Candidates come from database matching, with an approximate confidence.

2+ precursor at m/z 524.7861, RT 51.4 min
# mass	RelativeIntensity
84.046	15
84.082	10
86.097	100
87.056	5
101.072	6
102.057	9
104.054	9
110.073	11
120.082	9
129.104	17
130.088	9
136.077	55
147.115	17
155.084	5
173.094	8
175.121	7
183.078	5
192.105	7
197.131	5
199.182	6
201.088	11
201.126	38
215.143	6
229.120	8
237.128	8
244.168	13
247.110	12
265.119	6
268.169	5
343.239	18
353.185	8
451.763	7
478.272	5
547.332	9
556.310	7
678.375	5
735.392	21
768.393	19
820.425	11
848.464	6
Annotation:
147.12  y1+
343.24  y3+
547.33  y5+
678.38  y6+
735.39  y7+
848.46  y8+
201.09  b2+
129.10  y1-H2O+
130.09  y1-NH3+
183.08  b2-H2O+
353.19  b4-H2O+
102.06  a1+
173.09  a2+
197.13  int PV
84.05  imm(E-H2O)
84.08  imm(K-NH3)
86.10  imm(L/I)
104.05  imm(M)
120.08  imm(F)
Proposed peptide: EAIGMGFPVK
Confidence: near certain
Not ruled out: none
Chemical formula: C48H77N11O13S
Theoretical neutral mass: 1047.5423 Da
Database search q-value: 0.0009
Observed mass: 1047.558 Da
Termini: one end was not made by the enzyme
Residues the ladder does not order: E1-A2, G6-F7, P8-V9

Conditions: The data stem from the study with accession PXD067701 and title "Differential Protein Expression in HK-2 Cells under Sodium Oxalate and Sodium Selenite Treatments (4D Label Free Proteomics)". The sample comes from Homo sapiens. Recorded for this sample: strain: HK-2; material: cells. The digestion used trypsin. MS instrument: Q Exactive | fragmentation: HCD.